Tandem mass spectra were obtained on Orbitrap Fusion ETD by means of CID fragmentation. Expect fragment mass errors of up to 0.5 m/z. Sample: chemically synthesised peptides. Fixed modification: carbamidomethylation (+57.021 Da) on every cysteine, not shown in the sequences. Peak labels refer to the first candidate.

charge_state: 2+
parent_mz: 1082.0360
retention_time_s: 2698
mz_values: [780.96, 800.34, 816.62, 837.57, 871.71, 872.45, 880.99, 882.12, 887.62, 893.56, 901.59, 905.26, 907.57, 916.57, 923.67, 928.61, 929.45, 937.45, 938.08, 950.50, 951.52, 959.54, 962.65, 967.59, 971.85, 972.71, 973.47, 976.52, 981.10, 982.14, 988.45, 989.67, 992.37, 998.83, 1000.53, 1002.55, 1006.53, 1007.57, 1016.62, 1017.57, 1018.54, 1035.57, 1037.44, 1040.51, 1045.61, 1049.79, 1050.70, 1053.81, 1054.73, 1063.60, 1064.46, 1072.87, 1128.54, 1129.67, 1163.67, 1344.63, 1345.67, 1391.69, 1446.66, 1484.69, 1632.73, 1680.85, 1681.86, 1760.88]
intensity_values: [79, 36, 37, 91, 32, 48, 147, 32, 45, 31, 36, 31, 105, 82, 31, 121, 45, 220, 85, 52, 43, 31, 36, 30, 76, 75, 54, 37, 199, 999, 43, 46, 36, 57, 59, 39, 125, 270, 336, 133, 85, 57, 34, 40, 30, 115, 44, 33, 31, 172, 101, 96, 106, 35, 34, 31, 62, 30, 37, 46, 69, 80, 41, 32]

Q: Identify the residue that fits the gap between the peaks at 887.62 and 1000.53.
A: Gap: 112.91 | Match: leucine or isoleucine (L/I) | Residue mass: 113.08

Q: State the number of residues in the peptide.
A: Length: 20 residues.

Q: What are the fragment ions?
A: 800.34 -> y7-H2O; 880.99 -> b16++; 887.62 -> b9; 928.61 -> b17-H2O++; 937.45 -> b17++; 981.10 -> b18++; 982.14 -> y18++; 1000.53 -> b10; 1016.62 -> b19++; 1035.57 -> y9; 1072.87 -> parent-H2O++; 1128.54 -> b11; 1129.67 -> b11 isotope; 1163.67 -> y10; 1345.67 -> b13; 1446.66 -> b14; 1484.69 -> y13; 1632.73 -> b15; 1680.85 -> y15; 1681.86 -> y15 isotope; 1760.88 -> b16

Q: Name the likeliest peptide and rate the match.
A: AEPGQPVHALQGCTWQLSAL, probability 99%

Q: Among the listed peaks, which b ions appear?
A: b9, b10, b11, b13, b14, b15, b16, b17, b18 and b19.

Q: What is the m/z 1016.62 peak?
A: m/z 1016.62 represents b19++, namely the first 19 residues (AEPGQPVHALQGCTWQLSA), charge 2+.

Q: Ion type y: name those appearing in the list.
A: y9, y10, y13, y15 and y18.